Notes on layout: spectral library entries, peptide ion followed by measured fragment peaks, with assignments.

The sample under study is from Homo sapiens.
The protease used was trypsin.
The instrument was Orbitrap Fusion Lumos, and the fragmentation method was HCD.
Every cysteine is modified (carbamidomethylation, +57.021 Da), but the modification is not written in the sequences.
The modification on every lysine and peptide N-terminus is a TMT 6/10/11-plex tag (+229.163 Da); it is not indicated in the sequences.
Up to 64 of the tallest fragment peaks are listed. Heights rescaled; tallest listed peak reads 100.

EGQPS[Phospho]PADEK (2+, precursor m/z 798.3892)
178.102 Th / 7
186.153 Th / 7
188.160 Th / 17
225.099 Th / 3
227.123 Th / 3
229.167 Th / 3
230.170 Th / 100 <intact tag>
245.181 Th / 3
247.177 Th / 4
247.197 Th / 24
248.181 Th / 86
256.149 Th / 6
272.172 Th / 4
331.218 Th / 10 <a1>
359.212 Th / 11 <b1>
374.189 Th / 3
374.985 Th / 2
376.276 Th / 13 <y1>
381.140 Th / 3
416.234 Th / 12 <b2>
421.236 Th / 3
421.836 Th / 2
433.261 Th / 12
439.247 Th / 3
453.261 Th / 4
471.274 Th / 4
498.288 Th / 4
505.319 Th / 14 <y2>
516.298 Th / 21 <a3>
544.292 Th / 20 <b3>
586.332 Th / 4
604.343 Th / 6
620.346 Th / 6 <y3>
697.126 Th / 2
710.368 Th / 6 <b5-H3PO4>
728.377 Th / 4
788.434 Th / 9 <y5>
885.450 Th / 7
912.439 Th / 2
954.509 Th / 3 <y7-H3PO4>
955.518 Th / 3 <y7-H3PO4 isotope>
972.520 Th / 4
986.673 Th / 3
1199.334 Th / 3
Confidence in the match: 99%

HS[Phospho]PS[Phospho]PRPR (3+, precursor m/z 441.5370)
110.071 Th / 25 <immonium H>
167.081 Th / 20
170.121 Th / 14
173.149 Th / 13
175.119 Th / 33 <y1>
188.160 Th / 23
212.139 Th / 12
230.170 Th / 100 <intact tag>
246.165 Th / 29
247.197 Th / 22
248.181 Th / 46
253.158 Th / 18
255.145 Th / 19 <y2-NH3>
263.166 Th / 14 <y4++>
272.172 Th / 33 <y2>
311.675 Th / 11
314.191 Th / 10
339.234 Th / 10 <a1>
344.202 Th / 9
344.250 Th / 7
351.178 Th / 6
362.213 Th / 5
362.260 Th / 7
367.229 Th / 13 <b1>
369.225 Th / 6
384.256 Th / 5
396.208 Th / 12
411.247 Th / 5 <y3-NH3>
414.218 Th / 4
424.203 Th / 12
425.188 Th / 7
436.251 Th / 12 <b2-H3PO4>
454.262 Th / 4
466.241 Th / 3
508.299 Th / 8 <y4-NH3>
519.352 Th / 2
525.326 Th / 6 <y4>
532.302 Th / 2
535.299 Th / 3
553.331 Th / 2
562.311 Th / 4
577.321 Th / 3
580.320 Th / 3
594.347 Th / 3 <y5-H3PO4>
602.327 Th / 4
604.328 Th / 2
605.317 Th / 7
616.175 Th / 2
620.336 Th / 2
622.342 Th / 4
649.380 Th / 4
675.374 Th / 2
691.399 Th / 2 <y6-H3PO4>
718.400 Th / 3
743.394 Th / 2
771.391 Th / 3
817.866 Th / 2
835.588 Th / 2
898.267 Th / 2
Confidence in the match: 99%